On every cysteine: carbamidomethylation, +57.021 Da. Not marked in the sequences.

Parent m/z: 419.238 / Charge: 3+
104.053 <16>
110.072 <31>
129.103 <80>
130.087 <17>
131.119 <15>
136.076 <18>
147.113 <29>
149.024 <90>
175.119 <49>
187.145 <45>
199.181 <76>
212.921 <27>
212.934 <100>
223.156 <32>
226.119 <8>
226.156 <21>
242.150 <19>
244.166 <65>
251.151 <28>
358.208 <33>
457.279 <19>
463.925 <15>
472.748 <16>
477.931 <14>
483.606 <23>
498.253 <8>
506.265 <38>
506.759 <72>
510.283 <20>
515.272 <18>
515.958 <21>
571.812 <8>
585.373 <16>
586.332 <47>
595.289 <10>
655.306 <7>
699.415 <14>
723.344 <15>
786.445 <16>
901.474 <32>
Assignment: IIQDSNKVNPK (99%)
Elemental formula: C54H94N16O18
Calculated mass: 1254.6932 Da
Matched intensity: 45%
Cleavages seen: 10 of 10
From protein: Dedicator of cytokinesis protein 10 (DOCK10, Q96BY6)
Protein's organism: Homo sapiens
Measured neutral mass: 1254.692 Da
Order not shown by the fragments: none
Peak identities: y1-18 at 129.103; y1-17 at 130.087; y1 at 147.113; a2 at 199.181; y2-18 at 226.156; y2 at 244.166; y3 at 358.208; y4 at 457.279; y9-18^2+ at 506.265; y9-17^2+ at 506.759; y9^2+ at 515.272; y10^2+ at 571.812; y5 at 585.373; y6 at 699.415; y7 at 786.445; y8 at 901.474

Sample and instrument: Recorded for this sample: material: SDS-PAGE gel band of immunoprecipitate; treatment: immunoprecipitation with monoclonal antibody; extract: antibody pull-down, in-gel digest. Digestion of the proteins employed trypsin. Precursors were fragmented using HCD.